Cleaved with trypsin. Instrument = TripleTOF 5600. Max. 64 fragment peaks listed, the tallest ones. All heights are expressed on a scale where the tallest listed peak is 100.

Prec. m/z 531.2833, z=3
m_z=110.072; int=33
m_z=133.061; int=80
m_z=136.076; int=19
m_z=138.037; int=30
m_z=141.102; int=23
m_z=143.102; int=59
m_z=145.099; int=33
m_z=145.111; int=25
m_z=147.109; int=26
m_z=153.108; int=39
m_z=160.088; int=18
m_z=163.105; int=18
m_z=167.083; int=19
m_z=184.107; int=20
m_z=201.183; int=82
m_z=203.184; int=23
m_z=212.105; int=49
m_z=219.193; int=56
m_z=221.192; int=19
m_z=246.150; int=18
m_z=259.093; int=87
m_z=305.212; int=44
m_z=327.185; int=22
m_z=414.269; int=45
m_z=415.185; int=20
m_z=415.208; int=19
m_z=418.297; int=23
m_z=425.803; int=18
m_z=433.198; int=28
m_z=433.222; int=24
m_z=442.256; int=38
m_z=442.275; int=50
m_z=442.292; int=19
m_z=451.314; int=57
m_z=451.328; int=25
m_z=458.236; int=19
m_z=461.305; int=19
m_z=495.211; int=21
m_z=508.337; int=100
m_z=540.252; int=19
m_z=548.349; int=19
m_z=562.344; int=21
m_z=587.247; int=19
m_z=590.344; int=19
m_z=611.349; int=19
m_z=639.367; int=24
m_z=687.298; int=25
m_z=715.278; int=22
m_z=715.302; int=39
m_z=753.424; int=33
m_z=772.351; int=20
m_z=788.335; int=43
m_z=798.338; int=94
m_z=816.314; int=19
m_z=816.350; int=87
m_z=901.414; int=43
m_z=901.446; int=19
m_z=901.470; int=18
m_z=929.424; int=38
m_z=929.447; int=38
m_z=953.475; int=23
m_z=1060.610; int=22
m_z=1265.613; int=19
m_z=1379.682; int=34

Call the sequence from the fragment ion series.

The precursor ion at m/z 531.2833 carries charge 3+, so its neutral mass is 1590.828 Da.

y series, reading in from the C-terminus, initial value water plus a proton (19.018):
y1 451.314: +432.296 = K(+304.21)
y2 508.337: +57.023 = G
y3 639.367: +131.030 = M
y4 753.424: +114.057 = N
Whole peptide (MH+) minus the last y ion: 838.41 = a gap that this step does not resolve

For the b series, read from the N-terminus and start from a proton (1.007):
b1 442.275: +441.268 = H with the terminal +304.21
b ion 953.475: +511.200 = a gap that this step does not resolve
MH+ less water exceeds the last b ion by 620.35, corresponding to a gap that this step does not resolve

From b 442.275, y 753.424 and the neutral mass: 397.14 = a gap that this step does not resolve

What the steps support is (+304.21)-H[gap 397.14]NMGK(+304.21); they leave the rest open.

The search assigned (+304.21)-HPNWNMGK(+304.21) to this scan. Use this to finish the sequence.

397.14 = PNW (calculated 397.175)
Total: 1590.855 Da calculated, 1590.828 Da from the precursor.

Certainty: 0.99
Assigned peaks: {"451.314": "y1", "508.337": "y2", "639.367": "y3", "753.424": "y4", "442.275": "b1", "327.185": "b3++", "953.475": "b5", "414.269": "a1", "110.072": "immonium H", "305.212": "tag ion"}